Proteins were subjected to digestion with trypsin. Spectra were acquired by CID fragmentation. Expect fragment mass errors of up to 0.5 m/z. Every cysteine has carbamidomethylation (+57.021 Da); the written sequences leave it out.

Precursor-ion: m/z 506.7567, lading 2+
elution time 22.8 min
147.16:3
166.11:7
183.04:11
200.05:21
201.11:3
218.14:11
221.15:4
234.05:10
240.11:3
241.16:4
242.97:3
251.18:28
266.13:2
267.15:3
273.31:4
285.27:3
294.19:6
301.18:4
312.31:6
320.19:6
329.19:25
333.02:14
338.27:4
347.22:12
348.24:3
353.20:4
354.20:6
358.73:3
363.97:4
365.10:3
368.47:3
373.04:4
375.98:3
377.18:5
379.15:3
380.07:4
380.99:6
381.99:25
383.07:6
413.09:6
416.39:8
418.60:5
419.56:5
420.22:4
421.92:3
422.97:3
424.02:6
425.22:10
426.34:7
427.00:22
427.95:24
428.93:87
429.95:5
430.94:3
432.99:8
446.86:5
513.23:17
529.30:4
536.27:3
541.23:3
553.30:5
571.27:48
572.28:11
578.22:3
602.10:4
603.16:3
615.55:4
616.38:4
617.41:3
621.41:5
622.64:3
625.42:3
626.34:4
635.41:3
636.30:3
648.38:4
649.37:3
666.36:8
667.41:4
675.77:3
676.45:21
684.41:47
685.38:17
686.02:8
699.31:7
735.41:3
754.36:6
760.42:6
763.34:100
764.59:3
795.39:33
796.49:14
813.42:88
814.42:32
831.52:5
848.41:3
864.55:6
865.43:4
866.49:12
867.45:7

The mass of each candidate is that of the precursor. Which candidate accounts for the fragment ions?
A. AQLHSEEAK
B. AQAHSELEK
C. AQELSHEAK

AQELSHEAK, choice C.

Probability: 99%
Labelled peaks:
y1	147.16
b2-NH3	183.04
b2	200.05
y2	218.14
a3	301.18
b3	329.19
y3	347.22
b4-NH3	425.22
b5	529.30
y5-H2O	553.30
y5	571.27
y5 isotope	572.28
b6-H2O	648.38
b6	666.36
y6	684.41
y6 isotope	685.38
b7	795.39
b7 isotope	796.49
y7	813.42
y7 isotope	814.42
b8-H2O	848.41
b8	866.49
b8 isotope	867.45